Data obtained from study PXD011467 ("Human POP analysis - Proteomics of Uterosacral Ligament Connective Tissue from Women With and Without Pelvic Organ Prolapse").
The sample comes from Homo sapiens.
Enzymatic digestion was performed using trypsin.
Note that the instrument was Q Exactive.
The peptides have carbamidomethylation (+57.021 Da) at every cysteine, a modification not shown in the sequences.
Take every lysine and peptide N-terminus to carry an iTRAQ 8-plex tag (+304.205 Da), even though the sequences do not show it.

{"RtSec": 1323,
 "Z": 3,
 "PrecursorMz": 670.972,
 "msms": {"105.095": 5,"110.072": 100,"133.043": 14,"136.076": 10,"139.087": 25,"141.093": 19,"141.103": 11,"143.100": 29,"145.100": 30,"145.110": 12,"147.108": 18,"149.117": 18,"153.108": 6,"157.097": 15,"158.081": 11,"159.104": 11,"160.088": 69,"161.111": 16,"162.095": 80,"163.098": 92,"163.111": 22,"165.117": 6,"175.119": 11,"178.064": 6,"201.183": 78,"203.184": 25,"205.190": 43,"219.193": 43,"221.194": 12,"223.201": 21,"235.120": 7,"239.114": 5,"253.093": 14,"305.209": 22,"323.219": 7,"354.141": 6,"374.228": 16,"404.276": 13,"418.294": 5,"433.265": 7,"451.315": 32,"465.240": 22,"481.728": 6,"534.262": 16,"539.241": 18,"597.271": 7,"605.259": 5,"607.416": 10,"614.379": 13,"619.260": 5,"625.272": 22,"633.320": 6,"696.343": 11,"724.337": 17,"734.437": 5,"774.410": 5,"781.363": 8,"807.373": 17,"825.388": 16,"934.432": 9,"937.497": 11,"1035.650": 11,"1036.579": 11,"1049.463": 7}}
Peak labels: 110.072 -> immonium H | 133.043 -> immonium C(cam) | 136.076 -> immonium Y | 305.209 -> cleaved tag | 354.141 -> internal-THD | 451.315 -> y1 | 465.240 -> b1 | 481.728 -> b5++ | 539.241 -> b6++ | 597.271 -> a2 | 614.379 -> y2 | 619.260 -> b7++ | 625.272 -> b2 | 696.343 -> a3 | 724.337 -> b3 | 774.410 -> y3 | 807.373 -> b4-H2O | 825.388 -> b4 | 934.432 -> y4 | 1049.463 -> y5
Likeliest peptide: CCVTHDCCYK
Estimated confidence: near certain, 99%
Mods: only the fixed ones | Bonds covered: 9 of 9 | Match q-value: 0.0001 | Protein: Phospholipase A2, membrane associated (PLA2G2A, P14555) | Position in protein: 63-72 | Precursor neutral mass: 2009.894 Da | Order not shown by the fragments: none